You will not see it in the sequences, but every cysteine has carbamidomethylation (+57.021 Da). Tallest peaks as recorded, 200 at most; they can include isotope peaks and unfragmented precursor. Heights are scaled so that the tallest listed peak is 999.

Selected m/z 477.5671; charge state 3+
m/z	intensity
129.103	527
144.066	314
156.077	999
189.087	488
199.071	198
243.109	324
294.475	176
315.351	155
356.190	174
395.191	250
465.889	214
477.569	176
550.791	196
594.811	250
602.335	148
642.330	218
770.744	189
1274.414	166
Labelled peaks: 156.08 (y1) | 243.11 (y2) | 356.19 (y3) | 642.33 (y6) | 550.79 (y10++) | 395.19 (b7++) | 199.07 (b2-H2O) | 189.09 (a2) | 477.57 (parent+++)
Assignment: DTNSKKDASQLSH
Confidence in the match: 90%
Close rivals: nothing close
Mods: none | Molecular formula: C57H95N19O24 | Intensity explained: 59% | Bonds covered: 5 of 12 | Protein: Zinc finger protein 91-like isoform X1 (LOC113500940, A0A7E5WAF0) | Position in protein: 341-353 | Precursor neutral mass: 1429.679 Da | Order not shown by the fragments: D1-N3, S4-D7, A8-Q10

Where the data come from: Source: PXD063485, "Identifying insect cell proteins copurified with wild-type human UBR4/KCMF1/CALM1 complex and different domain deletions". Sample organism: Trichoplusia ni. Conditions of this sample: strain: High Five cells; material: purified recombinant human UBR4/KCMF1/CALM1 complex with copurified insect proteins; extract: HisTrap affinity and size-exclusion purification. The proteins had been digested by Asp-N. Spectra were recorded on Orbitrap Exploris 480 using HCD fragmentation.